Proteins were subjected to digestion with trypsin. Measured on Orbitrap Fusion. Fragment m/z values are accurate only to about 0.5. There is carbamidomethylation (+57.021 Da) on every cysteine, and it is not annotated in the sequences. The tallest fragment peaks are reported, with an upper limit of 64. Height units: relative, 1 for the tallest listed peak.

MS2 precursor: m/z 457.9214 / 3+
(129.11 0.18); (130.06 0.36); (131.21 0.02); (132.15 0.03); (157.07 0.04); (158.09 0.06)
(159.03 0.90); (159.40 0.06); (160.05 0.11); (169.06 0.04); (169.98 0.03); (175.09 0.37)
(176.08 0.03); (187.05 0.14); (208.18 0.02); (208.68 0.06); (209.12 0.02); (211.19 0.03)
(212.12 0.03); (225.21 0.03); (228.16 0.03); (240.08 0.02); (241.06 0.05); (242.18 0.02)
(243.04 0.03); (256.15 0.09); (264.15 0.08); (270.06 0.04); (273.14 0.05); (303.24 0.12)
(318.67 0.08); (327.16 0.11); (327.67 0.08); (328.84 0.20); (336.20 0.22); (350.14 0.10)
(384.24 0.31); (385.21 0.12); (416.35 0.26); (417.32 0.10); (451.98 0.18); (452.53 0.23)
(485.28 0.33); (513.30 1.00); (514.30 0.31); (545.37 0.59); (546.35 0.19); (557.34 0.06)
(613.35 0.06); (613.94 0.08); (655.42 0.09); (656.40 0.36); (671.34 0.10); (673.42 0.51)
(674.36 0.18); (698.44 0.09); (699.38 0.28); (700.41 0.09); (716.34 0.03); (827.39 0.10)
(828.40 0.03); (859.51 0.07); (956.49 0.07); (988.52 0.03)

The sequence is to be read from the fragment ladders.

The precursor ion (m/z 457.9214, charge 3+) has a neutral mass of 1370.742 Da.

Starting from water plus a proton (19.018), the y series reads from the C-terminus:
y1 175.09: +156.07 = R
y2 303.24: +128.15 = K/Q
y3 416.35: +113.11 = L/I
y4 545.37: +129.02 = E
y5 673.42: +128.05 = K/Q
y6 859.51: +186.09 = W
y7 988.52: +129.01 = E
Final y -> MH+: 383.23 = a gap, left open

b ladder, starting at 1.007 for a proton, read from the N-terminus:
b2 256.15: +255.14 = a gap (could be R + V, in either order)
b3 384.24: +128.09 = K/Q
b4 513.30: +129.06 = E
b5 699.38: +186.08 = W
b6 827.39: +128.01 = K/Q
b7 956.49: +129.10 = E
Step from the final b ion to the whole peptide (MH+ - H2O): 397.25 = a gap, left open

These singly charged ions give only part of the sequence: {255.14}(K/Q)EW(K/Q)EL(K/Q)R. L is written for L/I.

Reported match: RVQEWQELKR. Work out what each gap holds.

RV accounts for the 255.14 gap (calc. 255.170).
Its calculated mass is 1370.742 Da, and the precursor gives 1370.742.

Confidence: confident, 99%
Fragment annotation: 175.09 y1 | 303.24 y2 | 416.35 y3 | 208.68 y3^2 | 545.37 y4 | 673.42 y5 | 859.51 y6 | 988.52 y7 | 256.15 b2 | 384.24 b3 | 513.30 b4 | 699.38 b5 | 350.14 b5^2 | 827.39 b6 | 956.49 b7 | 157.07 y1-H2O | 158.09 y1-NH3 | 655.42 y5-H2O | 656.40 y5-NH3 | 129.11 a1 | 228.16 a2 | 485.28 a4 | 451.98 precursor-H2O^3 | 159.03 imm W | 385.21 b3+i | 417.32 y3+i | 514.30 b4+i | 546.35 y4+i | 674.36 y5+i | 700.41 b5+i | 828.40 b6+i